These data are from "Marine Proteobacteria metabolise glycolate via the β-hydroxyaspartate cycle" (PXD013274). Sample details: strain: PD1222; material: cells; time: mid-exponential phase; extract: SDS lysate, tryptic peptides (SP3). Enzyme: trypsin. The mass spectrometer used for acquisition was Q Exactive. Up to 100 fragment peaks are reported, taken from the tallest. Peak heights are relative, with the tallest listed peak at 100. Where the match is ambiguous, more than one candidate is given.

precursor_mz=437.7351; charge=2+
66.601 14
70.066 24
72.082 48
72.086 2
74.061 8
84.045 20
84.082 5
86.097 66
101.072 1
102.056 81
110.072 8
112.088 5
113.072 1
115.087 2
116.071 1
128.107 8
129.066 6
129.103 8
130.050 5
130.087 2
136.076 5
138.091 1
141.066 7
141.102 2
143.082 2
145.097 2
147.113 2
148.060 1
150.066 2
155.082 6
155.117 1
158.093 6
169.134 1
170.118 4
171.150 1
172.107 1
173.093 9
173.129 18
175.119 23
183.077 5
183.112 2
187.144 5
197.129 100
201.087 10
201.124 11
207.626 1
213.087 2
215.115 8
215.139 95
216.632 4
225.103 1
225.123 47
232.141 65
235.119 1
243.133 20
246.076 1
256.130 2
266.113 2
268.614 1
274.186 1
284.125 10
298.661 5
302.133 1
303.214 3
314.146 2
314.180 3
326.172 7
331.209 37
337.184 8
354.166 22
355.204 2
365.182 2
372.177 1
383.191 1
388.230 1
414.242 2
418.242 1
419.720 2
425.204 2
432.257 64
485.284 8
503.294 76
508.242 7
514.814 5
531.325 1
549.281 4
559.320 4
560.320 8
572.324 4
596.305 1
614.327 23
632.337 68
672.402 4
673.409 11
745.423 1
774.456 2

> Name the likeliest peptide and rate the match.
ELEATVGR
Conf.: almost certain

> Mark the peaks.
- 72.082: immonium V
- 74.061: immonium T
- 84.045: immonium E-H2O
- 86.097: immonium L/I
- 102.056: a1
- 112.088: immonium R-NH3
- 145.097: int(AT-CO)
- 155.082: int(AT-H2O)
- 158.093: y1-NH3
- 173.093: int(AT)
- 173.129: int(TV-CO)
- 175.119: y1
- 183.077: int(EA-H2O)
- 183.112: int(TV-H2O)
- 201.087: int(EA)
- 201.124: int(TV)
- 207.626: y4-H2O²⁺
- 215.115: y2-NH3
- 215.139: a2
- 216.632: y4²⁺
- 225.123: b2-H2O
- 232.141: y2
- 243.133: b2
- 284.125: int(EAT-H2O)
- 302.133: int(EAT)
- 314.180: y3-NH3
- 331.209: y3
- 354.166: b3-H2O
- 372.177: b3
- 414.242: y4-H2O
- 425.204: b4-H2O
- 432.257: y4
- 485.284: y5-H2O
- 503.294: y5
- 614.327: y6-H2O
- 632.337: y6
- 745.423: y7

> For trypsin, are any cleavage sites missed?
It has none.